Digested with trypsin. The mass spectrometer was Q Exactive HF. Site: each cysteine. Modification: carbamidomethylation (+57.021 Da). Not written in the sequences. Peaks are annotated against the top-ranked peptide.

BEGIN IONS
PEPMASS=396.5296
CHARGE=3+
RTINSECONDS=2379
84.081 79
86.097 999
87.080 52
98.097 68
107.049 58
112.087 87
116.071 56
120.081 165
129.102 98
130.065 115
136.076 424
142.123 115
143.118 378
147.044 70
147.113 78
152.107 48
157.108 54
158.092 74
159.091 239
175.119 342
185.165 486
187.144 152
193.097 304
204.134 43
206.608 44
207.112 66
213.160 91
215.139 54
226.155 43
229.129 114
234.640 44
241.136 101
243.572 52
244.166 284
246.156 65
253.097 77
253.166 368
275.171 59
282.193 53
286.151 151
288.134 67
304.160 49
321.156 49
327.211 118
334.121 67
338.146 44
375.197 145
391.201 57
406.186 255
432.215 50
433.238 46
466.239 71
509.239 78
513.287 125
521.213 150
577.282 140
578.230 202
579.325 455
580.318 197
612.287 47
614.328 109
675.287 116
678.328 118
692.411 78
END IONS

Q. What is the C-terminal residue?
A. Arginine, R.

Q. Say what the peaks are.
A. y1 +R (175.119), y2 +A (246.156), y3 +C (406.186), y4 +D (521.213), y5 +G (578.230), y6 +P (675.287), y6 2+ (338.146), y8 2+ +RW (509.239), b3 +GLR (327.211), b4 +W (513.287), y1-H2O (157.108), y1-NH3 (158.092), y2-NH3 (229.129), a2 (143.118), L/I immonium (86.097), R-NH3 immonium (112.087), W immonium (159.091)

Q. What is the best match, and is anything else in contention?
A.
#1 GLRWPGDCAR, 99%

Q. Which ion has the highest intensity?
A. The ion at m/z 86.097 is L/I immonium, corresponding to the immonium ion of leucine or isoleucine.